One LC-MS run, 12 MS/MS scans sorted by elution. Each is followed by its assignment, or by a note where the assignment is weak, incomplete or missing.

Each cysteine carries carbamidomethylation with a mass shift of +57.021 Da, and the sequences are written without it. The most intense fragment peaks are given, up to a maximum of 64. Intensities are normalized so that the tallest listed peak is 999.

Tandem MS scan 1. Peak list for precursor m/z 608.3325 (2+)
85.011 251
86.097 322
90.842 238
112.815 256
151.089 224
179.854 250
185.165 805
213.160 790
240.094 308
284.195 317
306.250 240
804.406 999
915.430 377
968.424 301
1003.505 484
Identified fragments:
m/z 804.406: y8
m/z 1003.505: y10 +AQ
m/z 213.160: b2 +VL
m/z 284.195: b3 +A
m/z 915.430: y9-NH3
m/z 185.165: a2
m/z 86.097: imm(L/I)
Suggested sequence: VLAQGAEEGTLK, highly likely, 90%
Calculated mass: 1214.6507 Da; Mass error: -0.2 ppm; Bonds covered: 3 of 11; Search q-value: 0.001

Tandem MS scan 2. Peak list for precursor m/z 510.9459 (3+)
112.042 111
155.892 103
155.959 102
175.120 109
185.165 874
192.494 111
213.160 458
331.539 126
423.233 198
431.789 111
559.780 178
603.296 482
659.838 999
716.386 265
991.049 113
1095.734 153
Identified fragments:
m/z 175.120: y1 +R
m/z 423.233: y7^2+
m/z 559.780: y10^2+ +ASD
m/z 603.296: y11^2+ +S
m/z 659.838: y12^2+ +L
m/z 716.386: y13^2+ +L
m/z 213.160: b2 +VL
m/z 185.165: a2
Suggested sequence: VLLSASDEQGVTRR, highly likely, 90%
Calculated mass: 1529.8162 Da; Mass error: -0.2 ppm; Bonds covered: 6 of 13; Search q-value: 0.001

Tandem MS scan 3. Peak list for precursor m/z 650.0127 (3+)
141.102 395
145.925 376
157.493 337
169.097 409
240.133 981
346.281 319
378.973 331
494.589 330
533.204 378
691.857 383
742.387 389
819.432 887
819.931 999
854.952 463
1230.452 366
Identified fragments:
m/z 742.387: y6
m/z 819.432: y15^2+
m/z 854.952: y16^2+ +A
m/z 169.097: b2 +AP
m/z 240.133: b3 +A
m/z 141.102: a2
m/z 819.931: y15^2+ isotope
Suggested sequence: APAAPAPTTLSLDGRPEQR, about even, 60% or another sequence or form, about even, 40%

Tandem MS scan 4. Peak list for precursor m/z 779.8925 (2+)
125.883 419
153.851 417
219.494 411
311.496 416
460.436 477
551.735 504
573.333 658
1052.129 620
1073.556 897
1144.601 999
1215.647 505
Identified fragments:
m/z 573.333: y5
m/z 1073.556: y11
m/z 1144.601: y12 +A
m/z 1215.647: y13 +A
Suggested sequence: NASAAASGGLADSPLTR, highly likely, 90%
Calculated mass: 1557.7747 Da; Mass error: -2.7 ppm; Bonds covered: 4 of 16; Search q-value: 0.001

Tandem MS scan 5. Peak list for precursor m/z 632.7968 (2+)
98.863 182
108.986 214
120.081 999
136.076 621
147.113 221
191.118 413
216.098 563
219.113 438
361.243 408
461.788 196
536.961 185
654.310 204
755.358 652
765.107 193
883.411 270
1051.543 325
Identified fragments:
m/z 147.113: y1 +K
m/z 654.310: y6
m/z 755.358: y7 +T
m/z 883.411: y8 +Q
m/z 219.113: b2 +FA
m/z 191.118: a2
m/z 120.081: imm(F)
m/z 136.076: imm(Y)
Suggested sequence: FAYQTSFASDK, almost certain, 99%
Calculated mass: 1263.5772 Da; Mass error: +1.5 ppm; Bonds covered: 5 of 10; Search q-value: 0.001

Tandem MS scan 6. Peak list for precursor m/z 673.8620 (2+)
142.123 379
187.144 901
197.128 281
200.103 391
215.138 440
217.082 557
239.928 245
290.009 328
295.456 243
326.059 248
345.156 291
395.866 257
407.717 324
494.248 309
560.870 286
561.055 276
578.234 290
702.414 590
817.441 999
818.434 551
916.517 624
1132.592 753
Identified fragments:
m/z 817.441: y7
m/z 916.517: y8 +V
m/z 1132.592: y10 +ES
m/z 215.138: b2 +TL
m/z 197.128: b2-H2O
m/z 187.144: a2
m/z 217.082: internal-ES
Suggested sequence: TLESVSGGWRVR, highly likely, 90%
Calculated mass: 1345.7102 Da; Mass error: -0.6 ppm; Bonds covered: 3 of 11; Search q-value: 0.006

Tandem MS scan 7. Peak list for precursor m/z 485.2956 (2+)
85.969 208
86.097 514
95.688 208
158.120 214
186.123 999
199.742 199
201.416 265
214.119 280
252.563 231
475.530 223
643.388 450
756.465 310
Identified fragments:
m/z 643.388: y6
m/z 756.465: y7 +I
m/z 214.119: b2 +NV
m/z 186.123: a2
m/z 86.097: imm(L/I)
Suggested sequence: NVIGQIVAR, highly likely, 90%
Calculated mass: 968.5767 Da; Mass error: -0.1 ppm; Bonds covered: 2 of 8; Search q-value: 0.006

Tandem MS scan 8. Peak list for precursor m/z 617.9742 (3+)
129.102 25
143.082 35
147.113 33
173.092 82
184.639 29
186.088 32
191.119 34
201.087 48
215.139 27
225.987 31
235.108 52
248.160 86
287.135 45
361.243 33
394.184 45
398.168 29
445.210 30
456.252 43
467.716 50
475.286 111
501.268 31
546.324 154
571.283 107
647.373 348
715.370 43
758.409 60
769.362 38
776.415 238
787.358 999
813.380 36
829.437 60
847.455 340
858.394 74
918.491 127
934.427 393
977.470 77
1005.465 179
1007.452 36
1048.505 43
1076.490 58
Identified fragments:
m/z 147.113: y1 +K
m/z 248.160: y2 +T
m/z 361.243: y3 +L
m/z 475.286: y4 +N
m/z 546.324: y5 +A
m/z 647.373: y6 +T
m/z 776.415: y7 +E
m/z 847.455: y8 +A
m/z 918.491: y9 +A
m/z 456.252: b4
m/z 571.283: b5 +D
m/z 787.358: b7 +TD
m/z 394.184: b7^2+
m/z 934.427: b8 +F
m/z 467.716: b8^2+
m/z 1005.465: b9 +A
m/z 1076.490: b10 +A
m/z 129.102: y1-H2O
m/z 758.409: y7-H2O
m/z 829.437: y8-H2O
m/z 977.470: a9
m/z 1048.505: a10
m/z 143.082: internal-AA
m/z 173.092: internal-TA
m/z 186.088: internal-AN
m/z 201.087: internal-AE
m/z 215.139: internal-LT
m/z 287.135: internal-TAN
Suggested sequence: GRIEDTDFAAETANLTK, almost certain, 99%
Calculated mass: 1850.9010 Da; Mass error: -0.1 ppm; Bonds covered: 12 of 16; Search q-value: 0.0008

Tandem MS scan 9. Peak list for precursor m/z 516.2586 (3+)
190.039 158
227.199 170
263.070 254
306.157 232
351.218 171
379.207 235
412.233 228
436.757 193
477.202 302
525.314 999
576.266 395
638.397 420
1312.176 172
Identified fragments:
m/z 412.233: y4
m/z 525.314: y5 +L
m/z 638.397: y6 +I
m/z 477.202: b4
m/z 576.266: b5 +V
m/z 263.070: internal-M(+15.99)D
m/z 379.207: internal-LAGH
Suggested sequence: TM(+15.99)DLVM(+15.99)DAILAGHK, highly likely, 90%
Calculated mass: 1545.7531 Da; Mass error: +0.6 ppm; Bonds covered: 5 of 13; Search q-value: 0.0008

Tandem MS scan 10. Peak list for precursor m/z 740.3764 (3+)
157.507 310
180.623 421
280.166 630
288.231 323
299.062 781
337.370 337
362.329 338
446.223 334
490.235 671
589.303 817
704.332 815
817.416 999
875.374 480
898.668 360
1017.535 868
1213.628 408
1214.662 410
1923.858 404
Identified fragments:
m/z 490.235: y4
m/z 589.303: y5 +V
m/z 704.332: y6 +D
m/z 817.416: y7 +L
m/z 1017.535: y9 +TV
m/z 875.374: b8-H2O
Suggested sequence: IFTEEGESIPVTVLDVSNNR, highly likely, 90%
Calculated mass: 2218.1117 Da; Mass error: -2.0 ppm; Bonds covered: 5 of 19; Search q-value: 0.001

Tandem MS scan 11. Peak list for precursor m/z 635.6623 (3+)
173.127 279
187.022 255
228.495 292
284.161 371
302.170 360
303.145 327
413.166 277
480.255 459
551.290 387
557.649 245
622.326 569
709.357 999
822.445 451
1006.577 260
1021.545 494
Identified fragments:
m/z 480.255: y4
m/z 551.290: y5 +A
m/z 622.326: y6 +A
m/z 709.357: y7 +S
m/z 822.445: y8 +L
m/z 1021.545: y11 +GAA
m/z 302.170: b3 +STL
m/z 284.161: b3-H2O
m/z 413.166: internal-APED
Suggested sequence: STLAPEDAVGAALSAAYAAR, highly likely, 90%
Calculated mass: 1903.9640 Da; Mass error: +0.6 ppm; Bonds covered: 7 of 19; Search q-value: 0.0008

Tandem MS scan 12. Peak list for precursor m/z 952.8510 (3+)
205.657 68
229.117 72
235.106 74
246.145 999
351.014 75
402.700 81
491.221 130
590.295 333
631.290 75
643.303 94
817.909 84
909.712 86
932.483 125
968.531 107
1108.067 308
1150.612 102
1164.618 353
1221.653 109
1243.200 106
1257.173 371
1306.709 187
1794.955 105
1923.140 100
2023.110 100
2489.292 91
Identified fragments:
m/z 246.145: y2 +VQ
m/z 235.106: b2 +YA
m/z 491.221: b5 +GQA
m/z 590.295: b6 +V
m/z 932.483: b9 +KVD
m/z 1108.067: b20^2+
m/z 1164.618: b21^2+ +I
m/z 229.117: y2-NH3
Suggested sequence: YAGQAVKVDGEELLVIREDEILAVVQ, highly likely, 90%
Calculated mass: 2855.5280 Da; Mass error: +1.1 ppm; Bonds covered: 7 of 25; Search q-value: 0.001

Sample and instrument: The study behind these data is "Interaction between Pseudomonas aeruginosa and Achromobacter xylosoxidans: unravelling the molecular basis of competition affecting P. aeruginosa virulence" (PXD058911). The study covers Pseudomonas aeruginosa and Achromobacter xylosoxidans. Proteins were subjected to digestion with trypsin. Instrument for these spectra: Q Exactive HF.